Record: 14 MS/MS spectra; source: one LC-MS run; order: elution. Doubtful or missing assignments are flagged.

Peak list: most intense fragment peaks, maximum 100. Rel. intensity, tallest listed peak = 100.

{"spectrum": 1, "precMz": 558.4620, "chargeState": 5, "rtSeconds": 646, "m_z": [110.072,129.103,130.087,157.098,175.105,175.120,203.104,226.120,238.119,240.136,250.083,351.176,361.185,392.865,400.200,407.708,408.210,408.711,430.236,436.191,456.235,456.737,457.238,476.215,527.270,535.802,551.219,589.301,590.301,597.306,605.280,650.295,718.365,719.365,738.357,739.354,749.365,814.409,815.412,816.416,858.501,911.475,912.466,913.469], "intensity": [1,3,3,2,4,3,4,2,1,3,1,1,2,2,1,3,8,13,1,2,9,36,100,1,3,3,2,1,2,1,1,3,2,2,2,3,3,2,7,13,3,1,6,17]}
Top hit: EGNIM[Oxidation]AVMATAMYLQMEHVVDTC[Carbamidomethyl]R at M+2
Confidence in the match: less likely
Could also be: EGNIMAVMATAMYLQM[Oxidation]EHVVDTC[Carbamidomethyl]R at M+2 - less likely; EGNIMAVM[Oxidation]ATAMYLQMEHVVDTC[Carbamidomethyl]R at M+2 - less likely; EGNIMAVMATAM[Oxidation]YLQMEHVVDTC[Carbamidomethyl]R at M+2 - less likely
Fragment assignments for the first candidate: 650.295 (y_5) | 175.120 (y_1) | 749.365 (y_6) | 551.219 (y_4) | 436.191 (y_3) | 110.072 (imm(H))

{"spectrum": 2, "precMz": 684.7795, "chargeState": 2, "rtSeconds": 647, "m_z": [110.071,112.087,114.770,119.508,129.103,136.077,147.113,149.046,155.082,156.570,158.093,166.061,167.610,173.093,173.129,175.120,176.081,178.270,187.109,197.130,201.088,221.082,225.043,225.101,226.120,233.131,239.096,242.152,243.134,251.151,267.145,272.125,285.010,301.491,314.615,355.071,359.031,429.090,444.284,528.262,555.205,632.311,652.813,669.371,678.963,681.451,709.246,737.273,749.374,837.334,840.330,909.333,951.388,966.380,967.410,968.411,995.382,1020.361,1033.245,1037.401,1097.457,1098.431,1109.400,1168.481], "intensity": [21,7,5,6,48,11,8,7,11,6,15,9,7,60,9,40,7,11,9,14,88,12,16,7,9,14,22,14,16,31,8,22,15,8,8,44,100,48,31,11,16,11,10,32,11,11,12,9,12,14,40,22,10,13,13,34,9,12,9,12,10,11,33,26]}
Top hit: AEAEQGEQEDQL with a sodium ion in place of a proton (+21.982 Da); the site is not settled
Confidence in the match: highly likely
Fragment assignments: 201.088 (b_2) | 173.093 (a_2) | 840.330 (y_7) | 968.411 (y_8) | 1109.400 (b_10) | 1168.481 (y_10) | 272.125 (b_3) | 243.134 (y_2-NH3) | 242.152 (y_2-H2O) | 1097.457 (y_9) | 737.273 (b_7)

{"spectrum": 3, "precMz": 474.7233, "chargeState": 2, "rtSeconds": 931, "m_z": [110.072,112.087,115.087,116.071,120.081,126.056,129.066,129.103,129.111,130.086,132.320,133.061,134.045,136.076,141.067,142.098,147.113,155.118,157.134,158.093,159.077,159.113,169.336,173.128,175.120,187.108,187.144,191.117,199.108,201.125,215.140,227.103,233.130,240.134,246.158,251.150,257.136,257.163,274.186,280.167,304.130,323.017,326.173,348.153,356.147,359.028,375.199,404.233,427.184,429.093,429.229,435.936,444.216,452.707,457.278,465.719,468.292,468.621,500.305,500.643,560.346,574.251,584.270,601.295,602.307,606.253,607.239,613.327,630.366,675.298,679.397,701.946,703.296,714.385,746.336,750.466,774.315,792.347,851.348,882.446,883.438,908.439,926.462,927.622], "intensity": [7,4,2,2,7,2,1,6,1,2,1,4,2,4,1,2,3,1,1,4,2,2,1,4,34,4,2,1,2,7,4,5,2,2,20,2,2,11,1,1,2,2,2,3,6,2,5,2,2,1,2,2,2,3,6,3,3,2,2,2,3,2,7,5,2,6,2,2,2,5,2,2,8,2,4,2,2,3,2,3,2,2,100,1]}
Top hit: no peptide assigned

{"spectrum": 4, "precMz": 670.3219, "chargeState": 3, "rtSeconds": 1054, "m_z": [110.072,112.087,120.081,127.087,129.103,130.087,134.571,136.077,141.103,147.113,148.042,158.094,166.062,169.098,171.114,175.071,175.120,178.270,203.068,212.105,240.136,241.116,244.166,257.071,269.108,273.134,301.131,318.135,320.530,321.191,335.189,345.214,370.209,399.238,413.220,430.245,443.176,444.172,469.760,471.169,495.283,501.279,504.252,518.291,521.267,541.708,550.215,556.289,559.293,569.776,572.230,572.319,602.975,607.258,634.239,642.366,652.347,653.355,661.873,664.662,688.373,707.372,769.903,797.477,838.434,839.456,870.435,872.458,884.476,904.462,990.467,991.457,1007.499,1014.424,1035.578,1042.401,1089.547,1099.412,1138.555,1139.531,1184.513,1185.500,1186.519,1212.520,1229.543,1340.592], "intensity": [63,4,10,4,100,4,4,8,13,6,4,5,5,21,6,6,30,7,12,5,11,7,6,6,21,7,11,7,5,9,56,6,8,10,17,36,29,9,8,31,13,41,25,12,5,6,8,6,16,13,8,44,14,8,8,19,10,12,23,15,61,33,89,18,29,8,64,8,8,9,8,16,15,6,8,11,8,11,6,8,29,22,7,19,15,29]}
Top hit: SDMHYSVAEGLKPAAPSAR + a sodium ion in place of a proton (+21.982 Da) (site open)
Confidence in the match: highly likely
Fragment assignments: 769.903 (y_15++) | 110.072 (imm(H)) | 688.373 (y_14++) | 335.189 (y_7++) | 572.319 (y_6) | 501.279 (y_5) | 430.245 (y_4) | 471.169 (b_4) | 175.120 (y_1) | 443.176 (a_4) | 838.434 (y_16++) | 1184.513 (a_11) | 1340.592 (b_12) | 169.098 (int PA) | 269.108 (int MH) | 1212.520 (b_11) | 797.477 (y_8) | 413.220 (y_4-NH3) | 559.293 (y_16+++) | 664.662 (precursor-NH3+++) | 602.975 (y_17+++) | 141.103 (int PA-CO) | 203.068 (b_2) | 240.136 (int PAA) | 1042.401 (b_9) | 1099.412 (b_10) | 301.131 (int HY) | 399.238 (y_8++) | 652.347 (y_7-NH3) | 634.239 (b_5) | 550.215 (b_10++) | 136.077 (imm(Y)) | 241.116 (int MH-CO) | 273.134 (int HY-CO) | 175.071 (a_2) | 171.114 (int VA) | 158.094 (y_1-NH3) | 112.087 (imm(R-NH3))

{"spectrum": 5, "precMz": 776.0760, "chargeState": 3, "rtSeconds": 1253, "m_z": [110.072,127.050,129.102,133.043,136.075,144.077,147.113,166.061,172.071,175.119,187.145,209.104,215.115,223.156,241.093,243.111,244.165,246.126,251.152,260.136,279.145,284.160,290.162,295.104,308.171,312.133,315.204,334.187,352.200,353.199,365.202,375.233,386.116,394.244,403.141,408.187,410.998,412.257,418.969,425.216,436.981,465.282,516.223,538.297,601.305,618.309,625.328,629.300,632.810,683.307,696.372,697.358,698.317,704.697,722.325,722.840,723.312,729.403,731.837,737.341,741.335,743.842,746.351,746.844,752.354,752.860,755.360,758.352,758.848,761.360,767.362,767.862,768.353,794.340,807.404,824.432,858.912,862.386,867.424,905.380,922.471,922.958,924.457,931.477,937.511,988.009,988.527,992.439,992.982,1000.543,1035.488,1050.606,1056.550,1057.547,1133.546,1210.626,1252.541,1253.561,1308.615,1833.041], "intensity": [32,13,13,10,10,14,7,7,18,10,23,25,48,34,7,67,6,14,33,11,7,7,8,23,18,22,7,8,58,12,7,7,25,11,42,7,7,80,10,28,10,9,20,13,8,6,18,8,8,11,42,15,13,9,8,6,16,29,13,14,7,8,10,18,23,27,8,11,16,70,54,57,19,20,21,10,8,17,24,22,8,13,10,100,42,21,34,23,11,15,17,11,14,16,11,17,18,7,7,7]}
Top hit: TIHLPEQLKEDGTLPTNNRK and a sodium ion in place of a proton (+21.982 Da), position not fixed by the fragments
Confidence in the match: about even
Fragment assignments: 931.477 (y_16++) | 352.200 (b_3) | 110.072 (imm(H)) | 729.403 (y_6) | 187.145 (a_2) | 988.009 (y_17++) | 1000.543 (y_9) | 1056.550 (y_18++) | 922.958 (y_16-NH3++) | 129.102 (y_1-H2O) | 465.282 (b_4) | 704.697 (y_18+++) | 334.187 (b_3-H2O) | 922.471 (y_16-H2O++) | 365.202 (y_6++) | 147.113 (y_1)

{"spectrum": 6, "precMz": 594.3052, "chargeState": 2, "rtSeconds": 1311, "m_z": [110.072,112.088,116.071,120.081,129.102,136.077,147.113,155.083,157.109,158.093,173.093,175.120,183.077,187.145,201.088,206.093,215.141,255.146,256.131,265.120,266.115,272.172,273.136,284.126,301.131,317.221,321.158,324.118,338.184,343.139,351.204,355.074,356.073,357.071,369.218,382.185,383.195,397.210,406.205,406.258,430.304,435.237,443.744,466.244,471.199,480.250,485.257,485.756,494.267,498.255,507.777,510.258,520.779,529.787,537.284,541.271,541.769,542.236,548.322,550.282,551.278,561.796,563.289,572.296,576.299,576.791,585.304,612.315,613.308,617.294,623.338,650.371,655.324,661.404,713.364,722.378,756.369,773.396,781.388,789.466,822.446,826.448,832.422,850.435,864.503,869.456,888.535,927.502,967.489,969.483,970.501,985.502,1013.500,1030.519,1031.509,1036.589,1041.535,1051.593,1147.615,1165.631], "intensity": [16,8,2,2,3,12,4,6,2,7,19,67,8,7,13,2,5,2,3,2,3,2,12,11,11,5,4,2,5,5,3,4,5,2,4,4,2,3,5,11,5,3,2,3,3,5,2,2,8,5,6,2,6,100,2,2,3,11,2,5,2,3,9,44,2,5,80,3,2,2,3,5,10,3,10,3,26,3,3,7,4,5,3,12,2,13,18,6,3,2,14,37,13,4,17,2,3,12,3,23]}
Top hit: no peptide assigned

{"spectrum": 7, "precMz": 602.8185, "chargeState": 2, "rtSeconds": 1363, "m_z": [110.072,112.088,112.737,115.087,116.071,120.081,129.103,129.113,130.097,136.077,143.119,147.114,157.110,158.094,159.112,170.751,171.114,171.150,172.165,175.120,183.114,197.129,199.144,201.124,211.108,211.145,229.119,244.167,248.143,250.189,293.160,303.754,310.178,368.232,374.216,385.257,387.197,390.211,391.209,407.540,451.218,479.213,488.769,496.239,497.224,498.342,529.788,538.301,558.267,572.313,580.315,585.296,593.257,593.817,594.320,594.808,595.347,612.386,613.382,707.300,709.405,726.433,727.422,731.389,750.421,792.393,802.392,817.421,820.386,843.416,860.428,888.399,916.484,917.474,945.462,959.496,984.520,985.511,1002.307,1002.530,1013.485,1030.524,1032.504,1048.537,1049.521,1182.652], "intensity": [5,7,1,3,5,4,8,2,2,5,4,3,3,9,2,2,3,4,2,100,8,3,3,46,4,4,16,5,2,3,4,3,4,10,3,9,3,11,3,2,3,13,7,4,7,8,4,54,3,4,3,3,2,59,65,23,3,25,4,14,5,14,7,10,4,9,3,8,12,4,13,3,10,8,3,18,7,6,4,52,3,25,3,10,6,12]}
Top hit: EVVENNLPLR and a sodium ion in place of a proton (+21.982 Da), position not fixed by the fragments
Confidence in the match: highly likely
Fragment assignments: 175.120 (y_1) | 594.320 (precursor-H2O++ isotope) | 593.817 (precursor-H2O++) | 538.301 (y_9++) | 1002.530 (a_9) | 201.124 (a_2) | 1030.524 (b_9) | 612.386 (y_5) | 959.496 (y_8-NH3) | 229.119 (b_2) | 707.300 (b_6) | 726.433 (y_6) | 860.428 (y_7-NH3) | 479.213 (b_4) | 820.386 (b_7) | 368.232 (y_3-NH3) | 792.393 (a_7) | 385.257 (y_3) | 158.094 (y_1-NH3) | 498.342 (y_4) | 112.088 (imm(R-NH3)) | 488.769 (y_8++) | 709.405 (y_6-NH3) | 211.145 (int LP) | 529.788 (y_9-NH3++) | 171.150 (int VV-CO) | 310.178 (b_3-H2O) | 211.108 (b_2-H2O) | 157.110 (y_1-H2O) | 451.218 (a_4) | 199.144 (int VV) | 593.257 (b_5) | 129.113 (imm(R))

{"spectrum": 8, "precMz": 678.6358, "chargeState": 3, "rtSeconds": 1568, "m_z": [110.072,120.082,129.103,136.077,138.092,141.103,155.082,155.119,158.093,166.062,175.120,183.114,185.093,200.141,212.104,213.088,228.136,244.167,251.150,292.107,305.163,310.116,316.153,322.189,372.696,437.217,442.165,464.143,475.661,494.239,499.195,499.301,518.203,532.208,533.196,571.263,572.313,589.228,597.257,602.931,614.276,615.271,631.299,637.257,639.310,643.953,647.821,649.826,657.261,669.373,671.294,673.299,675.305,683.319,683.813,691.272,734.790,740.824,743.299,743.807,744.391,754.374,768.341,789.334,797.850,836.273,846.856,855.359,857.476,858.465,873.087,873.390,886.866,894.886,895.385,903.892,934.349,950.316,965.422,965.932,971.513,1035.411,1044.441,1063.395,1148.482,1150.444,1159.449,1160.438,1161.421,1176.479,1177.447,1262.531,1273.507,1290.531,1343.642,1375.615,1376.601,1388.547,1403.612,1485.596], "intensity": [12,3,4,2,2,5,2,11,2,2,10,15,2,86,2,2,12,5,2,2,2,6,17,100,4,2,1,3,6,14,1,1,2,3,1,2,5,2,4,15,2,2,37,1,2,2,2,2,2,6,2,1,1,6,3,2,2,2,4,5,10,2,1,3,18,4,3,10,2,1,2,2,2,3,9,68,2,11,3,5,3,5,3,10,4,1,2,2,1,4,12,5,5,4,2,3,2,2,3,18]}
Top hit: NLPDNDNEENLIHGDFR with a sodium ion in place of a proton (+21.982 Da); the site is not settled
Confidence in the match: highly likely
Fragment assignments: 322.189 (y_2) | 200.141 (a_2) | 903.892 (y_15++) | 631.299 (y_5) | 797.850 (y_13++) | 316.153 (y_5++) | 602.931 (y_15+++) | 494.239 (y_4) | 1177.447 (b_10) | 110.072 (imm(H)) | 228.136 (b_2) | 175.120 (y_1) | 1063.395 (b_9) | 855.359 (y_14++) | 895.385 (y_15-NH3++) | 683.319 (y_11++) | 310.116 (int HGD) | 1035.411 (a_9) | 1262.531 (a_11) | 1273.507 (b_11-NH3) | 372.696 (y_6++) | 1290.531 (b_11) | 120.082 (imm(F)) | 1375.615 (a_12) | 971.513 (y_8) | 789.334 (y_13-NH3++) | 894.886 (y_15-H2O++) | 1403.612 (b_12) | 846.856 (y_14-NH3++) | 614.276 (y_5-NH3) | 305.163 (y_2-NH3) | 857.476 (y_7) | 185.093 (int PD-CO) | 740.824 (y_12++) | 213.088 (int PD) | 934.349 (b_8) | 251.150 (int IH) | 437.217 (y_3) | 158.093 (y_1-NH3)

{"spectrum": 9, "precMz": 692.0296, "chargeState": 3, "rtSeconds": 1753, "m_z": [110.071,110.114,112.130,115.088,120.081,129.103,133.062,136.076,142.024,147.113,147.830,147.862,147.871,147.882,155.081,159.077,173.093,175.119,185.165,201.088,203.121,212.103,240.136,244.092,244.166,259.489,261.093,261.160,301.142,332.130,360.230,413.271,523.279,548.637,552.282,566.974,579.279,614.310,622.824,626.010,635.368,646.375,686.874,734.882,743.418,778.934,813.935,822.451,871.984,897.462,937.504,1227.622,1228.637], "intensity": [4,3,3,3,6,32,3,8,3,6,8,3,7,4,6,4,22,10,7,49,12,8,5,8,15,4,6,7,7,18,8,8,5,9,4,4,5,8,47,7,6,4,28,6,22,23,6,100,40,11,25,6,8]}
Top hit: AEMVSAIKPPREEFLNSR
Confidence in the match: highly likely
Precursor error: -0.4 ppm
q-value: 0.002
Fragment assignments: 822.451 (y_14++) | 201.088 (b_2) | 622.824 (y_10++) | 871.984 (y_15++) | 686.874 (y_11++) | 937.504 (y_16++) | 778.934 (y_13++) | 173.093 (a_2) | 743.418 (y_12++) | 332.130 (b_3) | 175.119 (y_1) | 614.310 (y_10-NH3++) | 261.160 (int FL) | 1227.622 (y_10-NH3) | 120.081 (imm(F)) | 261.093 (int EM) | 813.935 (y_14-NH3++) | 159.077 (int SA)

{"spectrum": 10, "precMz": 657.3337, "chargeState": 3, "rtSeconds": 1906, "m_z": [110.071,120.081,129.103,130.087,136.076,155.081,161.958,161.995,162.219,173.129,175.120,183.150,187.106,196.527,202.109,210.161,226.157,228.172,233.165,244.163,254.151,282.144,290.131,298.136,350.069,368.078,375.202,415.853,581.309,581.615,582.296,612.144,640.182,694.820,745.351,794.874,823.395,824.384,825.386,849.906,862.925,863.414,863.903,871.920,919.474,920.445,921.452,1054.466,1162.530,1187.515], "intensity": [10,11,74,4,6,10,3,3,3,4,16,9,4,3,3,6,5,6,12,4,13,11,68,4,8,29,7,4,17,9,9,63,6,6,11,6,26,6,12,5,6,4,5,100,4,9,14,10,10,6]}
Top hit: KVPGVTAIELDEDTGTFR and a sodium ion in place of a proton (+21.982 Da), position not fixed by the fragments
Confidence in the match: highly likely
Fragment assignments: 871.920 (y_16++) | 823.395 (y_15++) | 581.309 (y_5) | 175.120 (y_1) | 921.452 (y_17++) | 254.151 (int VPG) | 825.386 (y_7) | 745.351 (y_13++) | 120.081 (imm(F)) | 581.615 (y_16+++) | 862.925 (y_16-H2O++) | 794.874 (y_14++) | 210.161 (b_2-H2O) | 694.820 (y_12++) | 228.172 (b_2) | 863.414 (y_16-NH3++)

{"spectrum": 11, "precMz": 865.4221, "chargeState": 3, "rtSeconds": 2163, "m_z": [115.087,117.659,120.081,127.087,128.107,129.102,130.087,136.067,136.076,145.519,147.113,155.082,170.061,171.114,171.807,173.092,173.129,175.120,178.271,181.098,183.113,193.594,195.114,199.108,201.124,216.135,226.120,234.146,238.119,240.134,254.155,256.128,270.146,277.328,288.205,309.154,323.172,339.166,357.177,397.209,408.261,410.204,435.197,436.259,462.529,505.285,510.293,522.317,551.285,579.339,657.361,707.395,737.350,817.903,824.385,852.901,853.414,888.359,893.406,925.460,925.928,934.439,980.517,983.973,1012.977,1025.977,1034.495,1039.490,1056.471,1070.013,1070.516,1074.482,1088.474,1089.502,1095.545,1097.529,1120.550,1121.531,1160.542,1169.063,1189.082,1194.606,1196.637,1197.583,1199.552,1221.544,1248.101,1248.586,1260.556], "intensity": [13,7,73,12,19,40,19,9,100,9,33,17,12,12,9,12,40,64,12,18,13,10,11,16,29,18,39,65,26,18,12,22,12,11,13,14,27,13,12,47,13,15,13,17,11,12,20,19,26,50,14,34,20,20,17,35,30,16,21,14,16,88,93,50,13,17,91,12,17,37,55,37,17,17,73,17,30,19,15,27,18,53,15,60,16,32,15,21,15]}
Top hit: no peptide assigned

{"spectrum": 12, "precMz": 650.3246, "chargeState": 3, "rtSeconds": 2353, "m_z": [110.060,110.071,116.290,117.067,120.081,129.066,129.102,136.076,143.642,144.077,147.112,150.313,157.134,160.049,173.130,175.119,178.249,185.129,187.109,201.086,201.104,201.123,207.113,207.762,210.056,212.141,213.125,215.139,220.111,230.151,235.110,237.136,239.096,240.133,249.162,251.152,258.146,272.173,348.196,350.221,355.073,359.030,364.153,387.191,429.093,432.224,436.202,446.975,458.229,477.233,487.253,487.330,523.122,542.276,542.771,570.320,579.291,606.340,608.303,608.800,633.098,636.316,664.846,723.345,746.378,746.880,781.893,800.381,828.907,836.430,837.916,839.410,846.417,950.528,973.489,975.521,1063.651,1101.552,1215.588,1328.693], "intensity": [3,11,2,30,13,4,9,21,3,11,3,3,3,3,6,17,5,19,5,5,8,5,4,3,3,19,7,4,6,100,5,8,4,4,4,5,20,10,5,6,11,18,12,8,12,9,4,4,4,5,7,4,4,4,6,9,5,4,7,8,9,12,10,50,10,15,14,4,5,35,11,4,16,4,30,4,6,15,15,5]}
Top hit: [Carbamidomethyl]-SLEAYLNQHLSGFGAER
Confidence in the match: more likely than not
Fragment assignments: 230.151 (a_2) | 723.345 (y_7) | 836.430 (y_8) | 973.489 (y_9) | 117.067 (a_1) | 136.076 (imm(Y)) | 258.146 (b_2) | 175.119 (y_1) | 846.417 (y_15++) | 1215.588 (y_11) | 1101.552 (y_10) | 746.880 (y_13++ isotope) | 781.893 (y_14++) | 120.081 (imm(F)) | 364.153 (int EAY) | 636.316 (y_6) | 110.071 (imm(H)) | 837.916 (y_15-NH3++) | 746.378 (y_13++) | 664.846 (y_12++) | 432.224 (y_4) | 608.800 (y_11++ isotope) | 387.191 (b_3) | 608.303 (y_11++) | 487.253 (y_9++) | 542.771 (y_10-NH3++) | 173.130 (int LS-CO) | 251.152 (int HL) | 235.110 (int AY) | 201.123 (int LS) | 1328.693 (y_12) | 348.196 (int AYL) | 579.291 (y_5) | 240.133 (b_2-H2O) | 207.113 (int AY-CO) | 129.066 (int GA) | 542.276 (y_10-H2O++) | 458.229 (b_4)

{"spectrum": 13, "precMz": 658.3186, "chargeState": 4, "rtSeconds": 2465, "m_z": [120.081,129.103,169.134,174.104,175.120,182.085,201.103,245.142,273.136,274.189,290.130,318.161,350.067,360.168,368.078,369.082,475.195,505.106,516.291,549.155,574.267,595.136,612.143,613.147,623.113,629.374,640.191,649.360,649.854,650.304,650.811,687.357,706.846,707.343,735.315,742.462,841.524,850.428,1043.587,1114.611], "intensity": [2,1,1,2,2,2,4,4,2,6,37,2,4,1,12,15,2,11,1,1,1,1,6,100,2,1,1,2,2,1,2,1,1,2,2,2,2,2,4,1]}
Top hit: SM[Oxidation]YSHLPVSSLLFSDEEFRDVR
Confidence in the match: highly likely
Precursor error: -1.1 ppm
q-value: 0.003
Fragment assignments: 274.189 (y_2) | 650.811 (y_10++ isotope) | 175.120 (y_1) | 735.315 (b_6) | 120.081 (imm(F)) | 850.428 (y_14++) | 707.343 (y_11++ isotope) | 706.846 (y_11++) | 650.304 (y_10++)

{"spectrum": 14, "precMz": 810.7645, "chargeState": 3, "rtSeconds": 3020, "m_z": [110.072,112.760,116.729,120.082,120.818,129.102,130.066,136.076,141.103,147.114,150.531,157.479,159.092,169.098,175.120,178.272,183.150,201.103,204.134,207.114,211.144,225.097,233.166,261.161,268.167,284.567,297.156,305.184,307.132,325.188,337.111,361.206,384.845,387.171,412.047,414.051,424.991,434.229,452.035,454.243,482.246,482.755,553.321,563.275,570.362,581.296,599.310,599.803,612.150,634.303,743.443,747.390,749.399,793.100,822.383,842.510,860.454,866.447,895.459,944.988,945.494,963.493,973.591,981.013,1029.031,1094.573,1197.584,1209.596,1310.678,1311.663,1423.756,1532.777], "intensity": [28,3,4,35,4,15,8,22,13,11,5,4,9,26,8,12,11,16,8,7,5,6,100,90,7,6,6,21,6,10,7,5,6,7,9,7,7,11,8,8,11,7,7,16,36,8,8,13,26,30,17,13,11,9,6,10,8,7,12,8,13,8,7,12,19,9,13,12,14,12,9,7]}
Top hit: LFLPAVSGLSHVDYALIAEETGK
Confidence in the match: almost certain
Precursor error: -5.2 ppm
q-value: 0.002
Fragment assignments: 233.166 (a_2) | 261.161 (b_2) | 120.082 (imm(F)) | 634.303 (y_6) | 110.072 (imm(H)) | 169.098 (int PA) | 136.076 (imm(Y)) | 305.184 (y_3) | 1029.031 (y_20++) | 563.275 (y_5) | 129.102 (y_1-H2O) | 141.103 (int PA-CO) | 747.390 (y_7) | 945.494 (y_18++ isotope) | 895.459 (y_17++) | 1209.596 (y_11) | 147.114 (y_1) | 434.229 (y_4) | 183.150 (int LP-CO) | 1094.573 (y_10) | 204.134 (y_2) | 944.988 (y_18++) | 1532.777 (y_14) | 268.167 (int PAV) | 225.097 (int SH) | 211.144 (int LP)

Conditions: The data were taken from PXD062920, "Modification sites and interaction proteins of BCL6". The sample under study is from Homo sapiens. Sample details: material: BCL6 immunocomplex gel band; extract: BCL6 immunoprecipitation, in-gel trypsin digest; treatment: bait: BCL6. Proteolysis: trypsin. The instrument in this experiment was Orbitrap Fusion Lumos; ions were fragmented by HCD.